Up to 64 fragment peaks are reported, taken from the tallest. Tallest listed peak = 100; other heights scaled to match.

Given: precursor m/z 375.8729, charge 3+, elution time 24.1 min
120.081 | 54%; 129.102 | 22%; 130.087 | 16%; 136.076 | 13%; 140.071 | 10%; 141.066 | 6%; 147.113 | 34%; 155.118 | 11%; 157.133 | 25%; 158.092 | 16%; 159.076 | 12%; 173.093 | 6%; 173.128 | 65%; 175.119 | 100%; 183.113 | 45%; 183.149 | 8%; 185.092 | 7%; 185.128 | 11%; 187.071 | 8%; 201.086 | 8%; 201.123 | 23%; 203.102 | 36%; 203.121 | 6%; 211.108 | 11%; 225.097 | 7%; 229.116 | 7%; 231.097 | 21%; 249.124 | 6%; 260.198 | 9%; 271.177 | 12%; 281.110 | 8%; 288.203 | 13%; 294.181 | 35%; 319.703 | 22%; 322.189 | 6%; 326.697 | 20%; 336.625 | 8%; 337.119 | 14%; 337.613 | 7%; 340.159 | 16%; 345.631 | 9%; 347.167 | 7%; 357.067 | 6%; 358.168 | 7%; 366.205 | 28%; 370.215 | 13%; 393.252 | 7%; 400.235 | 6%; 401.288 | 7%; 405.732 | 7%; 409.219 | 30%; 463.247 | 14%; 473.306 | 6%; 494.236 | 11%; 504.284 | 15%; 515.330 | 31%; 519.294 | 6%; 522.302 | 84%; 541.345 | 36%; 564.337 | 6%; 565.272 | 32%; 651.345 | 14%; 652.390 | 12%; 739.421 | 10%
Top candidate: SLDASHNLLR, probability 0.99
Modifications: none | Matched intensity: 33% | Backbone bonds with an ion: 8 of 9 | Protein: Leucine-rich repeat neuronal protein 4 (LRRN4, Q8WUT4) | Organism: Homo sapiens
Labelled peaks:
m/z 175.119: y1
m/z 173.128: a2
m/z 183.113: b2-H2O
m/z 515.330: y4
m/z 201.123: b2
m/z 326.697: y5++
m/z 158.092: y1-NH3
m/z 463.247: y8++
m/z 370.215: y6++
m/z 288.203: y2
m/z 271.177: y2-NH3
m/z 652.390: y5
m/z 739.421: y6
m/z 405.732: y7++
m/z 401.288: y3

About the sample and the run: Sample source (organism): Homo sapiens. Digestion: trypsin. Setup: Q Exactive HF, HCD.